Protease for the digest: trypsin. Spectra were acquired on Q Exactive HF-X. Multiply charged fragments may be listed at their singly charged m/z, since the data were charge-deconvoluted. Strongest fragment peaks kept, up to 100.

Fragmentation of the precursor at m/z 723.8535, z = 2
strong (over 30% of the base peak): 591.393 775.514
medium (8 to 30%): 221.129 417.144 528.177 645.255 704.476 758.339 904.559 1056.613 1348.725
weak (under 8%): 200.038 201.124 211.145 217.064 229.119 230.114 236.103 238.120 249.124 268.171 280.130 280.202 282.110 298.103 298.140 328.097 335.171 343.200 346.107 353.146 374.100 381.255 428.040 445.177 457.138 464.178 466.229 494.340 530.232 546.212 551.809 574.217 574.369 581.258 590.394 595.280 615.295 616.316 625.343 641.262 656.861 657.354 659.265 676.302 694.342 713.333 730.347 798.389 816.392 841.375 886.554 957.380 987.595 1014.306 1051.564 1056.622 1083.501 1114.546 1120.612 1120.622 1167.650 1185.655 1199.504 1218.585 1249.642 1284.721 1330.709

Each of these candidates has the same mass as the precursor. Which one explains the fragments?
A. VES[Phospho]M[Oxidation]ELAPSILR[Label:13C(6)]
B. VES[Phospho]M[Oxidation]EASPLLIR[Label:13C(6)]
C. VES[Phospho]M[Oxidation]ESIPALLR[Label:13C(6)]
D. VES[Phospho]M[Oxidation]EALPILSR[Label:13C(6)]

Answer: D

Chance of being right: 99%
What each peak is:
ion	m/z
y_5	591.393
y_7	775.514
y_6	704.476
y_8	904.559
b_6-98	645.255
b_7-98	758.339
y_2	268.171
y_3	381.255
a_2	201.124
y_10-98	1120.612
b_2	229.119
b_5-98	574.217
y_9-64	987.595
b_3-98	298.140
y_4	494.340
b_4-98	445.177
y_8-18	886.554
internal LP	211.145
y_10	1218.585
y_5-17	574.369